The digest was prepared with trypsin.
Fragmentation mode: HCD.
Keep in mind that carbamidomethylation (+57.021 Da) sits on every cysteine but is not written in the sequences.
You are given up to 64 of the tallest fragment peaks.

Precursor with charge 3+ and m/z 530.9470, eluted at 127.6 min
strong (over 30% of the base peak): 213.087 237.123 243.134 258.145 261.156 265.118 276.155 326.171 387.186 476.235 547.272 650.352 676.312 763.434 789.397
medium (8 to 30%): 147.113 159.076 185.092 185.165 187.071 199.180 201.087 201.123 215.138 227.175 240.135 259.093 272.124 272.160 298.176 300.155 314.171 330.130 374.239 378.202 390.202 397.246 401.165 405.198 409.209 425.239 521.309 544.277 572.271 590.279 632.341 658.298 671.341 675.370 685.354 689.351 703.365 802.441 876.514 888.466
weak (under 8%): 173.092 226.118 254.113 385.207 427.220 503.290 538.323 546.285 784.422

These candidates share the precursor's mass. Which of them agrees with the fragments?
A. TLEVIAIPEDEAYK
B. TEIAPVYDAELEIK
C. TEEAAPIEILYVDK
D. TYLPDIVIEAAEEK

Answer D: TYLPDIVIEAAEEK. How many b and y ions match? 2 for A, 1 for B, 1 for C and 13 for D.

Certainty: 99%
Peak annotations: y(1) = 147.11; int(EA-CO) = 173.09; int(PD-CO) = 185.09; int(EA) = 201.09; int(PD) = 213.09; int(IE-CO) = 215.14; a(2) = 237.12; int(IE) = 243.13; int(EAA-H2O) = 254.11; y(2)-H2O = 258.15; int(EE) = 259.09; b(2) = 265.12; int(EAA) = 272.12; y(2) = 276.16; int(IEA) = 314.17; int(LPD) = 326.17; int(AEE) = 330.13; b(3) = 378.20; int(IEAA) = 385.21; y(3)-H2O = 387.19; int(EAAE) = 401.17; y(3) = 405.20; int(PDIV) = 425.24; y(4) = 476.24; int(PDIVI) = 538.32; y(5) = 547.27; b(5)-H2O = 572.27; b(5) = 590.28; y(6)-H2O = 658.30; a(6) = 675.37; y(6) = 676.31; b(6)-H2O = 685.35; b(6) = 703.37; b(7)-H2O = 784.42; y(7) = 789.40; b(7) = 802.44; y(8) = 888.47
Likely co-fragmented peptide: DAILEFLNK (2+), giving b(2) = 187.07; y(2) = 261.16; b(3) = 300.16; y(3) = 374.24; y(4) = 521.31; y(5) = 650.35; b(6) = 689.35; y(6) = 763.43; y(7) = 876.51